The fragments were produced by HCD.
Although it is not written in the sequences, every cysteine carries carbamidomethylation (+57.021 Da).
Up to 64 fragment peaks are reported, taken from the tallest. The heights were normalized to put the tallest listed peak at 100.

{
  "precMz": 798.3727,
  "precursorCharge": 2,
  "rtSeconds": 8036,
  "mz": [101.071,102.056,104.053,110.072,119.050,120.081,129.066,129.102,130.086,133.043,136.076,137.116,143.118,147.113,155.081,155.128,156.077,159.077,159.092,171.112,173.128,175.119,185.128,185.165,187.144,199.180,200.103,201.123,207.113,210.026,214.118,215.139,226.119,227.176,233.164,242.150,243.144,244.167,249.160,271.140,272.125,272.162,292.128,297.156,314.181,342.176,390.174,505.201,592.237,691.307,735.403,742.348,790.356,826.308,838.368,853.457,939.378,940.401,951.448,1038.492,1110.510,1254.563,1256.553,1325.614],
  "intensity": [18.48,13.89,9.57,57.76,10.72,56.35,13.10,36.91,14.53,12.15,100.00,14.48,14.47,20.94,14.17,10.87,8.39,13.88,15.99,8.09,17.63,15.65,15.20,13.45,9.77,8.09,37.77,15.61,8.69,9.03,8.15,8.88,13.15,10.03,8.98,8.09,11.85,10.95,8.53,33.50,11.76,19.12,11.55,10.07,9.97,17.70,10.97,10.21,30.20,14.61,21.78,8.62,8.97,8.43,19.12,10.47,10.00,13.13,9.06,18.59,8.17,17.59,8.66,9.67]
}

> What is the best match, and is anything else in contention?
* AGAAASESLFVSN(deam)HAY	confident

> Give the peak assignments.
y3 at 390.17 | y4 at 505.20 | y5 at 592.24 | y6 at 691.31 | y7 at 838.37 | y8 at 951.45 | y9 at 1038.49 | y11 at 1254.56 | y12 at 1325.61 | b2 at 129.07 | b3 at 200.10 | b4 at 271.14 | b5 at 342.18 | a2 at 101.07 | a4 at 243.14 | a5 at 314.18 | AS internal at 159.08 | SL-CO internal at 173.13 | SL internal at 201.12 | AAA internal at 214.12 | Imm-E at 102.06 | Imm-H at 110.07 | Imm-F at 120.08 | Imm-Y at 136.08

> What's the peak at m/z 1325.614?
At m/z 1325.614: y12, corresponding to the last 12 residues (ASESLFVSNHAY), charge 1+.